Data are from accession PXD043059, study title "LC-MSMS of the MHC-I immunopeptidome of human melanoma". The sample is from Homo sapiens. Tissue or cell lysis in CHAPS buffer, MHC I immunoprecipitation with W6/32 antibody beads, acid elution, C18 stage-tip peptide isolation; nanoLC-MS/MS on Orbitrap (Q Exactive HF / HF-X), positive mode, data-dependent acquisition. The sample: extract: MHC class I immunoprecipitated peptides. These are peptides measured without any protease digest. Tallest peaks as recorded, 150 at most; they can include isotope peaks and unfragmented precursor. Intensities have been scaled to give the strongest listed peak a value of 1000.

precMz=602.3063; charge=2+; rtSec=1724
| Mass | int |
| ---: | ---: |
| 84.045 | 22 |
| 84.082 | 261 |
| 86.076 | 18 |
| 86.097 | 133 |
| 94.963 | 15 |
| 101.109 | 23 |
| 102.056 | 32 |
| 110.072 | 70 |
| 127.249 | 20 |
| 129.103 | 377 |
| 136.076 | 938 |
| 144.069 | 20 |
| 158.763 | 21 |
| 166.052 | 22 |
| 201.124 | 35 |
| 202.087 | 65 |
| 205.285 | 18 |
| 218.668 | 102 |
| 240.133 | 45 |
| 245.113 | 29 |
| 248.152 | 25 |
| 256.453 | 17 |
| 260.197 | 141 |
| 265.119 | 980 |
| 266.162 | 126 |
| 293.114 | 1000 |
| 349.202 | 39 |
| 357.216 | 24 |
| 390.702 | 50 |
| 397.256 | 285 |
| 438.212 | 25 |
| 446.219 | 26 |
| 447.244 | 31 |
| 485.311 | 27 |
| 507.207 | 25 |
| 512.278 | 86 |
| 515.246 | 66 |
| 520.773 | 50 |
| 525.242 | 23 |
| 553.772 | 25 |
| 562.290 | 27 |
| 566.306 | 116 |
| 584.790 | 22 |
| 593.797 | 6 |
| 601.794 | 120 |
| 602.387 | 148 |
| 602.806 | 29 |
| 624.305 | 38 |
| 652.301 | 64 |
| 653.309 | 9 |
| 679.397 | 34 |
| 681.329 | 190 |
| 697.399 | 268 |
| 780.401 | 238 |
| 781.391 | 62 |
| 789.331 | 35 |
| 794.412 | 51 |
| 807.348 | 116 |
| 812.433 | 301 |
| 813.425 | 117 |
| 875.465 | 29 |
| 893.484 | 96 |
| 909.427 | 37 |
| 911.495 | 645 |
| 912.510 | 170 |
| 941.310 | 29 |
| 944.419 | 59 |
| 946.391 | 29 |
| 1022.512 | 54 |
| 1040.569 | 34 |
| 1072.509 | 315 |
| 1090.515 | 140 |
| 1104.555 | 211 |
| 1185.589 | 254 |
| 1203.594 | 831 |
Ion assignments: 84.045 = Imm-E-H2O, 84.082 = Imm-K-NH3, 86.097 = Imm-L/I, 101.109 = Imm-K, 102.056 = Imm-E, 110.072 = Imm-H, 136.076 = Imm-Y, 260.197 = y2, 265.119 = a2, 266.162 = int. HK, 293.114 = b2, 349.202 = y6²⁺, 397.256 = y3, 438.212 = int. GKDH, 447.244 = y8-H2O²⁺, 507.207 = b4, 512.278 = y4, 520.773 = y9²⁺, 593.797 = prec-NH3²⁺, 679.397 = y6-H2O, 697.399 = y6, 789.331 = b7-H2O, 794.412 = y7-H2O, 807.348 = b7, 812.433 = y7, 893.484 = y8-H2O, 911.495 = y8, 944.419 = b8, 1022.512 = y9-H2O, 1072.509 = b9, 1203.594 = prec
Putative IDs:
#1 YEVDGKDHKI (99%)
Modifications: none
Calculated monoisotopic mass: 1202.5932 Da
Mass error: +4.1 ppm
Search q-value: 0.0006
From protein: Histone acetyltransferase KAT8 (KAT8, Q9H7Z6)
Residues: 249-258
Taxon: Homo sapiens
Measured neutral mass: 1202.598 Da